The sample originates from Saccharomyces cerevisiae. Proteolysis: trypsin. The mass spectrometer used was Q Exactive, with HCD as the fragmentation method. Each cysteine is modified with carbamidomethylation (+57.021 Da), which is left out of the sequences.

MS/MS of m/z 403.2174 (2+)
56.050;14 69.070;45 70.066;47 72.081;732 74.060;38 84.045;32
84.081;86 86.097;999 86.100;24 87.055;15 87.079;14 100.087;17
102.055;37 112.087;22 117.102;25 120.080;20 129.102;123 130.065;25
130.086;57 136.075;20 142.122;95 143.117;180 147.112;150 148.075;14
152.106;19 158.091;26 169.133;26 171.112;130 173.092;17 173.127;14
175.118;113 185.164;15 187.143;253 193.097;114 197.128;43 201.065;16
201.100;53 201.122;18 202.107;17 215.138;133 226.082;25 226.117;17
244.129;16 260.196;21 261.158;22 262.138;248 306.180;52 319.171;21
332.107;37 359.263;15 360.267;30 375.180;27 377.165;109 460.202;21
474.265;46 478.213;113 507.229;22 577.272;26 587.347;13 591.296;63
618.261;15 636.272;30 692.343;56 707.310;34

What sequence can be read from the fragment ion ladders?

A neutral mass of 804.420 Da follows from the precursor at m/z 403.2174 with charge 2+.

With water plus a proton (19.018) as the starting point, the y ladder from the C-terminus reads:
y1 147.112: +128.094 = K
y2 262.138: +115.026 = D
y4 478.213: +216.075 = perhaps D + T, or E + S (order unknown)
y5 591.296: +113.083 = L/I
y6 692.343: +101.047 = T
Subtracting the last y ion from MH+: 113.08 = L/I

The steps fix LTL<216.075>DK, where a mass stands for residues that they leave open. Read L as L or I.

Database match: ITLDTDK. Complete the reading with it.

216.075 Da is DT, whose residues add up to 216.075.
The peptide's calculated mass is 804.423 Da.

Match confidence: 95%
Interpreted peaks: 74.060 immonium T, 84.081 immonium K-NH3, 86.097 immonium L/I, 129.102 y1-H2O, 130.086 y1-NH3, 147.112 y1, 187.143 a2, 197.128 b2-H2O, 215.138 b2, 244.129 y2-H2O, 262.138 y2, 332.107 DTD internal, 460.202 y4-H2O, 478.213 y4, 591.296 y5, 692.343 y6